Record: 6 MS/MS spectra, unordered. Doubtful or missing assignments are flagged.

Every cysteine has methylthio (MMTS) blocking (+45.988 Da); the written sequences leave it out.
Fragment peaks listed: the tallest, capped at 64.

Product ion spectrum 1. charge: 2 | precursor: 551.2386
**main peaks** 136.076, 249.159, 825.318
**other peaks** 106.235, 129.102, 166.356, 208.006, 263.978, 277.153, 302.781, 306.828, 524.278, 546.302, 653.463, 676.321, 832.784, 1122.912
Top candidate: LYCNVDSNK (prob. 90%)
Interpreted peaks: Y immonium at 136.076, a2 at 249.159, y7 at 825.318, b2 at 277.153, y6 at 676.321, y1-H2O at 129.102

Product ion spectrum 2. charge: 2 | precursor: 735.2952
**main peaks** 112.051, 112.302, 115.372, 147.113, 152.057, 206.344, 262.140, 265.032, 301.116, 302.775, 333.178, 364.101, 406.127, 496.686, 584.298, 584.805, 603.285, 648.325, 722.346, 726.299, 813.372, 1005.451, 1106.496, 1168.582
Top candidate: CDVTDNQSEVADK (prob. 99%)
Interpreted peaks: y10 at 1106.496, b3 at 364.101, y3 at 333.178, y9 at 1005.451, y2 at 262.140, y11++ at 603.285, b2 at 265.032, y6 at 648.325, y1 at 147.113, parent-H2O++ at 726.299

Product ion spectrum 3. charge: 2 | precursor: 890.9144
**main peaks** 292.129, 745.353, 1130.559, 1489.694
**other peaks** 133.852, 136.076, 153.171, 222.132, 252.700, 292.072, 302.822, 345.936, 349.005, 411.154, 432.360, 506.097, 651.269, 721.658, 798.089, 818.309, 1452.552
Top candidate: YQPCLPSTQEDVINK (prob. 60%)
Interpreted peaks: y13++ at 745.353, y13 at 1489.694, y10 at 1130.559, b2 at 292.129, b5 at 651.269, Y immonium at 136.076, b7-NH3 at 818.309

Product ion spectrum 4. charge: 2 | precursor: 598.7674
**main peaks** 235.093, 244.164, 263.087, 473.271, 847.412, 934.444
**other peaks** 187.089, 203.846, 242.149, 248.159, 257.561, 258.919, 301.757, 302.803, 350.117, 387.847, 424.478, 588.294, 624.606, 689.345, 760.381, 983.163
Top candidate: CLSSATDPQTK (prob. 99%)
Interpreted peaks: a2 at 235.093, y4 at 473.271, y9 at 934.444, b2 at 263.087, y8 at 847.412, y6 at 689.345, y7 at 760.381, b3 at 350.117, y5 at 588.294, y2 at 248.159

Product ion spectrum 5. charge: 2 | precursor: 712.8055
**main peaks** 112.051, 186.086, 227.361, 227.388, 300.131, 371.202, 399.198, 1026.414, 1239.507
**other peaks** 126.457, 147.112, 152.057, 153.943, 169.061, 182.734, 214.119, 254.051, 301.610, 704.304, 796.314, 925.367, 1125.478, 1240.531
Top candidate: GQNVTEEECLEK (prob. 99%)
Interpreted peaks: y8 at 1026.414, b2 at 186.086, y10 at 1239.507, b4 at 399.198, a4 at 371.202, b3 at 300.131, y7 at 925.367, y9 at 1125.478, parent-NH3++ at 704.304, y6 at 796.314, b2-NH3 at 169.061, y1 at 147.112, internal NV at 214.119

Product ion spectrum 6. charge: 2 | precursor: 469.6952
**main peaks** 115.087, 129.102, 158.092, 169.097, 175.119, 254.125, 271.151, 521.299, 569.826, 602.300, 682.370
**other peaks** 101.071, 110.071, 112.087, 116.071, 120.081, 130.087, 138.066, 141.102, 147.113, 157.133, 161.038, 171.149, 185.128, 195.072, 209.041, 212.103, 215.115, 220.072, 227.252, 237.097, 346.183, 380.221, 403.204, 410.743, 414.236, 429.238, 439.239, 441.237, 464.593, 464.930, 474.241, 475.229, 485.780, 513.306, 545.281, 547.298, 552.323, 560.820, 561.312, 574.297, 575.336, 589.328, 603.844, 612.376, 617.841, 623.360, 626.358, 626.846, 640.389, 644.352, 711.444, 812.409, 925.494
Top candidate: SCQVENGR (prob. 90%)
Interpreted peaks: y1 at 175.119, y1-NH3 at 158.092, R-NH3 immonium at 112.087, Q immonium at 101.071, y4 at 475.229, y5 at 574.297, y3 at 346.183, y2-NH3 at 215.115, a2 at 209.041

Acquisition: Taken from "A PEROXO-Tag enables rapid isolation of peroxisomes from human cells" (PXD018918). Source organism: Homo sapiens. The study introduces a peroxisome-targeted 3XHA epitope tag (PEROXO-Tag) and an anti-HA immunoprecipitation workflow for rapid isolation of peroxisomes from HEK293T cells, characterised by proteomics. Experimental condition: strain: HEK293T; material: whole-cell lysate; extract: none (whole-cell digest); pool: Control-PEROXO and HA-PEROXO cells combined, high pH fractionated. Digestion was done with trypsin. Recorded on Q Exactive HF-X.